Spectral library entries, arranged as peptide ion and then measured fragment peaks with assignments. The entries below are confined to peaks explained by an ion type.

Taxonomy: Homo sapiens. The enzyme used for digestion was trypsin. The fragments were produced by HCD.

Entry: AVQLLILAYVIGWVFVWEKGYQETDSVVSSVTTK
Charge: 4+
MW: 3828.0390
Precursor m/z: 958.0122
mz	RA	Annotation
129.102	13.2	y_1-H2O
130.086	7.3	y_1-NH3
136.075	22.9	imm. Y
143.118	27.3	a_2
147.112	10.9	y_1
159.091	31.4	imm. W
171.112	22.5	b_2
199.180	9.1	LL-CO internal
207.112	6.7	AY-CO internal
227.175	15.8	LL internal
228.134	8.3	VQ internal
235.107	9.2	AY internal
242.149	11.3	QL internal
244.108	13.3	GW internal
248.160	17.3	y_2
298.212	14.0	ILA internal
299.171	71.6	b_3
334.175	10.1	AYV internal
340.259	7.0	LLI internal
343.176	7.8	GWV internal
348.191	8.4	LAY internal
349.207	42.9	y_3
355.234	13.3	QLL internal
411.296	7.9	LILA internal
412.254	47.3	b_4
447.259	10.5	LAYV internal
448.275	18.6	y_4
497.344	9.9	a_5
525.338	43.1	b_5
535.308	38.9	y_5
622.339	67.3	y_6
638.422	33.3	b_6
721.407	100.0	y_7
751.506	15.0	b_7
820.476	15.5	y_8
822.543	22.8	b_8
907.507	24.4	y_9
985.606	13.0	b_9
1084.674	8.2	b_10
1123.582	10.7	y_11
1145.565	11.8	y_20++
1252.623	8.6	y_12
1600.770	7.4	y_15
Estimated confidence: very high

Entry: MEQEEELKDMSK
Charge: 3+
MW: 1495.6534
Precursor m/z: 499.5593
mz	RA	Annotation
129.102	41.2	y_1-H2O
130.086	18.6	y_1-NH3
147.113	22.5	y_1
216.135	5.8	y_2-H2O
230.113	4.9	EQ-CO internal
233.096	68.3	a_2
234.145	29.8	y_2
240.098	33.5	EQ-H2O internal
241.082	25.4	EE-H2O internal
258.108	18.4	EQ internal
259.093	18.0	EE internal
261.090	27.9	b_2
304.656	6.7	y_5++
361.200	11.8	y_6++
365.186	39.2	y_3
369.140	13.4	EQE-H2O internal
387.152	4.0	EQE internal
416.714	5.5	y_7-H2O++
462.205	5.0	y_4-H2O
480.214	38.7	y_4
545.759	13.6	y_9-H2O++
554.764	15.0	y_9++
608.309	33.1	y_5
609.789	62.5	y_10-H2O++
610.282	100.0	y_10-NH3++
618.793	15.0	y_10++
674.307	77.3	y_11-H2O++
683.315	42.3	y_11++
721.389	35.5	y_6
832.424	4.5	y_7-H2O
850.434	24.9	y_7
961.460	4.4	y_8-H2O
979.480	20.9	y_8
1090.504	4.5	y_9-H2O
1108.519	25.1	y_9
Estimated confidence: very high